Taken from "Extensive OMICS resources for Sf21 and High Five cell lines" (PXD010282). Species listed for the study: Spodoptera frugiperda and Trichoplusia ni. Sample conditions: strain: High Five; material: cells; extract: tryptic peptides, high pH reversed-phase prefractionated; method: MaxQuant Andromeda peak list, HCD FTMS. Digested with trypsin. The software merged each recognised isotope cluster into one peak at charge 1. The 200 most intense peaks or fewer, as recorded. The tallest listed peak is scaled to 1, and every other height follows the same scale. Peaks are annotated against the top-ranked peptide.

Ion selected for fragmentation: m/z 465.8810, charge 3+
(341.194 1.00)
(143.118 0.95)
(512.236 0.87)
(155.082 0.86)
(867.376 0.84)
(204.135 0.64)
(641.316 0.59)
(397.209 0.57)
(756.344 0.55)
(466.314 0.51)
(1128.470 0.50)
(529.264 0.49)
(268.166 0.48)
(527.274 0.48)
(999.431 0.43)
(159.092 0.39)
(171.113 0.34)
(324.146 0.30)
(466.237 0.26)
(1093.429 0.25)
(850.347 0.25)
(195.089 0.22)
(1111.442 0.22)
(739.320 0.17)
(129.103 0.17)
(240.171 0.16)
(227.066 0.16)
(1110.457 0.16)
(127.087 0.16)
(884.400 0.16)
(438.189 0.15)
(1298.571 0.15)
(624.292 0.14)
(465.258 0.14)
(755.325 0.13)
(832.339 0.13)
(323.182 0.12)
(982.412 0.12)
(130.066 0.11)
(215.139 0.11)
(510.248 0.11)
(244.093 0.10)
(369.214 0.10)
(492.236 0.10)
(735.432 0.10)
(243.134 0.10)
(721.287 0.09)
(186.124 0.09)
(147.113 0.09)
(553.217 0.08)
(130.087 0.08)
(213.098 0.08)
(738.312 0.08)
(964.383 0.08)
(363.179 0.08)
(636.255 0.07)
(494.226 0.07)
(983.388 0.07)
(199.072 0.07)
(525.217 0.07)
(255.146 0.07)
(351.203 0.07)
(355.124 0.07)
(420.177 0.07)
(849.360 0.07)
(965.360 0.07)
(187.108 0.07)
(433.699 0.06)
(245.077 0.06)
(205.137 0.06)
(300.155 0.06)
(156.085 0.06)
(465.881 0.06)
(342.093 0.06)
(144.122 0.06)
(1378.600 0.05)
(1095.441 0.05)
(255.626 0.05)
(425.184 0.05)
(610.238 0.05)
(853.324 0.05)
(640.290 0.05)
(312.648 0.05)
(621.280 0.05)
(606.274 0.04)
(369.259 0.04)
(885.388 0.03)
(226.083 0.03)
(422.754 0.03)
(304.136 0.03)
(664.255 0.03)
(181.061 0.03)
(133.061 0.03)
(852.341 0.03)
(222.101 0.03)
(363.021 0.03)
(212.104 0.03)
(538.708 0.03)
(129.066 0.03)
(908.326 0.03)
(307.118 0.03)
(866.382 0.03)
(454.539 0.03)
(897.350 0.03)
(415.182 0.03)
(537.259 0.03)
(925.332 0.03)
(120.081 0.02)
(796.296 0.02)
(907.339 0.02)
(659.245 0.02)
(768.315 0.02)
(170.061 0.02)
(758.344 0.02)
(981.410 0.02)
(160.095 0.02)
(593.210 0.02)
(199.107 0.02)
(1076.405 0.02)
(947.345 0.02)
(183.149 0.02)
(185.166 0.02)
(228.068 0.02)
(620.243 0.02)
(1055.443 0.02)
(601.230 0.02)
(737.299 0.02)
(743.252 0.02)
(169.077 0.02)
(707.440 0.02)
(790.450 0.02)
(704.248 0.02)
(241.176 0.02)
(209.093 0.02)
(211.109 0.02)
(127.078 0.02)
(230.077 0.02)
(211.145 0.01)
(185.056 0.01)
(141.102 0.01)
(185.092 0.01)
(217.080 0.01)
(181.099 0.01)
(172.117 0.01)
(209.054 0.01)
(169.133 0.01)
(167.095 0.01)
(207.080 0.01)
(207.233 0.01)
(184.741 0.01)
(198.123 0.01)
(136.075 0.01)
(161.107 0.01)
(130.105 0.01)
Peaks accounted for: {"127.087": "a2", "129.103": "y1-H2O", "130.087": "y1-NH3", "130.105": "y1-H2O isotope", "143.118": "internal-GI-CO", "144.122": "internal-GI-CO isotope", "147.113": "y1", "155.082": "b2", "156.085": "b2 isotope", "159.092": "Imm-W", "160.095": "Imm-W isotope", "171.113": "internal-GI", "172.117": "internal-GI isotope", "186.124": "y2-H2O", "187.108": "y2-NH3", "195.089": "internal-HG", "204.135": "y2", "205.137": "y2 isotope", "215.139": "internal-IE-CO", "217.080": "internal-ED-CO", "227.066": "internal-ED-H2O", "228.068": "internal-ED-H2O isotope", "230.077": "internal-DN", "240.171": "a3", "241.176": "a3 isotope", "243.134": "internal-IE", "244.093": "internal-DQ", "245.077": "internal-ED", "255.626": "y4-NH3++", "268.166": "b3", "300.155": "internal-GIE", "312.648": "y5-NH3++", "323.182": "y3-H2O", "324.146": "internal-WH", "341.194": "y3", "369.214": "a4", "397.209": "b4", "415.182": "internal-GIED", "433.699": "y7-H2O++", "438.189": "internal-NWH", "465.881": "precursor+++", "494.226": "b5-H2O", "510.248": "y4-NH3", "512.236": "b5", "527.274": "y4", "553.217": "internal-DNWH", "621.280": "y10++", "624.292": "y5-NH3", "640.290": "b6", "641.316": "y5", "739.320": "y6-NH3", "755.325": "b7", "756.344": "y6", "852.341": "b8-NH3", "867.376": "y7-NH3", "884.400": "y7", "981.410": "y8-H2O", "982.412": "y8-NH3", "999.431": "y8", "1055.443": "b9", "1110.457": "y9-H2O", "1111.442": "y9-NH3", "1128.470": "y9", "1298.571": "y11"}
Candidates, best first:
1. PGIEDQDNWHGK 0.99
PTMs: none; Formula: C60H86N18O21; Precursor error: -0.2 ppm; Intensity explained: 74%; Cleavages seen: 11 of 11; Protein match: transketolase (LOC113499721, A0A7E5W6G7); Location: 249-260; Precursor neutral mass: 1394.621 Da; Residues whose order the peaks leave open: none